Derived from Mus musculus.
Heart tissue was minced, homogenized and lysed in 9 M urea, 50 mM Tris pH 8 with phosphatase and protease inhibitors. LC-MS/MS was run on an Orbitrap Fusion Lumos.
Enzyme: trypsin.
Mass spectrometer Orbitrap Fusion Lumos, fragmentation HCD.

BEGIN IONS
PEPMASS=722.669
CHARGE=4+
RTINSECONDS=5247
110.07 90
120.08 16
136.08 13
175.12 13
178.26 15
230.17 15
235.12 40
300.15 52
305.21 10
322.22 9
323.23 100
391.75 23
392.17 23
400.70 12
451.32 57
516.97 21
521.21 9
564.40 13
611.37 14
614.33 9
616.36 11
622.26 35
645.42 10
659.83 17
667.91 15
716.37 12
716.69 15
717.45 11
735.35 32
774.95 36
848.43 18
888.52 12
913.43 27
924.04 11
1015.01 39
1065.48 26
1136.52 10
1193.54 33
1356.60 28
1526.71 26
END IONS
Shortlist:
1. [+304.2071]-K[+304.2071]HEAFLVDLNAFENSIK[+304.2071], firm
Calculated mass: 2886.6425 Da
Explained intensity: 32%
Backbone bonds with an ion: 8 of 16
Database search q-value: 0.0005
Species: Mus musculus
Marked peaks: 110.07 = imm(H); 120.08 = imm(F); 305.21 = intact tag; 451.32 = y1; 516.97 = b8+++; 564.40 = y2; 611.37 = b5++; 616.36 = b11+++; 667.91 = b6++; 717.45 = b7++; 774.95 = b8++; 888.52 = b10++; 924.04 = b11++